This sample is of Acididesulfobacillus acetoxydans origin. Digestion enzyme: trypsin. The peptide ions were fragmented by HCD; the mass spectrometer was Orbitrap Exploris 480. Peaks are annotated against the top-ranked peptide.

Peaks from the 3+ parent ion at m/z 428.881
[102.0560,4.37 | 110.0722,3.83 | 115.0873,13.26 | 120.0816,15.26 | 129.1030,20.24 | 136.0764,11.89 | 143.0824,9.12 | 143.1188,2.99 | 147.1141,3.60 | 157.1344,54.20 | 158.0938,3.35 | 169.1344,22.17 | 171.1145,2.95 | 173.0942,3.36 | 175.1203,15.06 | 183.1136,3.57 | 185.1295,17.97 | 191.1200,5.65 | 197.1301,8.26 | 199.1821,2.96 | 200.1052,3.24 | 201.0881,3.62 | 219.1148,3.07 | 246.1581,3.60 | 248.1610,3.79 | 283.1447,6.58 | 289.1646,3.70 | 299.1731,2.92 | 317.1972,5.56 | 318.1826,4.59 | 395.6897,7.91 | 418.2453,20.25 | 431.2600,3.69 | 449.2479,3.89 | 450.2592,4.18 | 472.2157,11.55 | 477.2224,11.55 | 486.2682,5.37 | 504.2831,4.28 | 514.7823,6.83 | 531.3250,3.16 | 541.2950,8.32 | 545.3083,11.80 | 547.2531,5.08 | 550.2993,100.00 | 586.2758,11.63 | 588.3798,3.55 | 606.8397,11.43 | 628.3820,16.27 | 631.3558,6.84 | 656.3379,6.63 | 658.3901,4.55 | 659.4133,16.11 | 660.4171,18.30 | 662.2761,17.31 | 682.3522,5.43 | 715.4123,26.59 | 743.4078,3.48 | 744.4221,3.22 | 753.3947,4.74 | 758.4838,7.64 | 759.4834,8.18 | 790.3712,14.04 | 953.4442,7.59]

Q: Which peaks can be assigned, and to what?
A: 175.1203 (y1) | 289.1646 (y2) | 547.2531 (y4) | 662.2761 (y5) | 790.3712 (y6) | 395.6897 (y6++) | 953.4442 (y7) | 477.2224 (y7++) | 586.2758 (y9++) | 185.1295 (b2) | 158.0938 (y1-NH3) | 157.1344 (a2) | 102.0560 (Imm-E) | 120.0816 (Imm-F) | 136.0764 (Imm-Y)

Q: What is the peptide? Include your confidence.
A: LAFYKDEENR, near certain
Looks chimeric with: ALAERDPLTAAR, 3+, precursor 428.58. Ions: 246.1581 (y2) | 317.1972 (y3) | 418.2453 (y4) | 531.3250 (y5) | 628.3820 (y6) | 656.3379 (b6) | 743.4078 (y7) | 753.3947 (b7)